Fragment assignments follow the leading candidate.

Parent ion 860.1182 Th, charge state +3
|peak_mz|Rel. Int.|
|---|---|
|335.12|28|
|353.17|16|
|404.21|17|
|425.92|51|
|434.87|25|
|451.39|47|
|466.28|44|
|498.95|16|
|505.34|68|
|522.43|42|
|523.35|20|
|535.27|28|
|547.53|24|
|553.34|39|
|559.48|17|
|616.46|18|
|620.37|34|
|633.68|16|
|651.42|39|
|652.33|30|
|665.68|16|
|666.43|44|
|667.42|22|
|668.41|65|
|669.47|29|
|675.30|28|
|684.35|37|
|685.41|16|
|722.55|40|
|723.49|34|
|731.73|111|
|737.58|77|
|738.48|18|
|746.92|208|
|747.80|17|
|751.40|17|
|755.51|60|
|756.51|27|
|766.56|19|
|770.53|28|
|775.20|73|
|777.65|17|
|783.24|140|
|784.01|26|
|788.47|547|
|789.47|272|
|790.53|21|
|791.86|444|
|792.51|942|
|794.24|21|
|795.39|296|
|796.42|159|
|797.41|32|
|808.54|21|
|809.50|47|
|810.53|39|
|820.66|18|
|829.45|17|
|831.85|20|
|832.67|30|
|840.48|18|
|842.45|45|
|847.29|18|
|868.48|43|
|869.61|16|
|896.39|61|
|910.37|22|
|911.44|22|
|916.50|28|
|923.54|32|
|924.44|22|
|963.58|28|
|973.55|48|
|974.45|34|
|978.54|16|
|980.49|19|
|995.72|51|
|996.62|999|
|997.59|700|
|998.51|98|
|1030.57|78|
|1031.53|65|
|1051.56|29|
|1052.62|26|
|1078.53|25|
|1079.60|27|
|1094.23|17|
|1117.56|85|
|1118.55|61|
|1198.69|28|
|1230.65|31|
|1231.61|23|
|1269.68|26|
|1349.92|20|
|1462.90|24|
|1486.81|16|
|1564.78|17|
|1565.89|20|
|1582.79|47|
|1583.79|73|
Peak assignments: y5 at 620.37; b3 at 668.41; b3 iso1 at 669.47; b11^2 at 731.73; b4 at 755.51; b4 iso1 at 756.51; y7-18 at 770.53; y16-18^2 at 783.24; y7 at 788.47; y7 iso1 at 789.47; y16^2 at 791.86; b5 at 868.48; b5 iso1 at 869.61; y8 at 916.50; y9 at 973.55; y9 iso1 at 974.45; b6 at 996.62; b6 iso1 at 997.59; y10 at 1030.57; y10 iso1 at 1031.53; y11 at 1117.56; y11 iso1 at 1118.55; y12 at 1230.65; y12 iso1 at 1231.61; y16 at 1582.79
Call: [TMTpro]-TVYSLQPPSALSGGQPADTQTR
Est. probability: 99%
Molecular formula: C105[13C]7H181N29[15N]2O38; Precursor error: -1.2 ppm; From protein: Small kinetochore-associated protein (KNSTRN, Q9Y448); Species: Homo sapiens; Neutral mass: 2577.333 Da; Residues the ladder does not order: T1-Y3, P7-A10, P16-A17, D18-R22

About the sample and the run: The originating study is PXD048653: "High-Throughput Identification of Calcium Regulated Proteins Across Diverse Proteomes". Species sampled: Homo sapiens. Experimental condition: strain: HEK293T; material: cell lysate, soluble fraction after heating; treatment: thermal gradient 42-62 °C (PISA); fraction: 3. Digestion was done with trypsin. Instrument = Orbitrap Eclipse; fragmentation = CID. Fragment masses are of low resolution, good to about 0.5 m/z.